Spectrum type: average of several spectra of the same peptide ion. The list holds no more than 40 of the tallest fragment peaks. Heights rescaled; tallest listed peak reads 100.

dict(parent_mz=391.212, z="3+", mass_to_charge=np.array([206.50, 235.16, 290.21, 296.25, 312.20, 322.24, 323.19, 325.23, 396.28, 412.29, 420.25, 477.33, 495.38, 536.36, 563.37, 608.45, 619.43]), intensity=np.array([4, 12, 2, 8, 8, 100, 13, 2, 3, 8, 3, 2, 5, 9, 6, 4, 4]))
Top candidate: SGHLQLVDFR - 90%
Elemental formula: C52H82N16O15
Calculated mass: 1170.6146 Da
Backbone bonds with an ion: 3 of 9
Residues whose order the peaks leave open: S1-Q5, V7-D8, F9-R10
Fragment ions: 322.24: y2; 536.36: y4; 325.23: y5++; 420.25: y3-NH3

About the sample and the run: Species: Zea mays. Precursors were fragmented using HCD. MS2 resolution: low (0.5 m/z tolerance).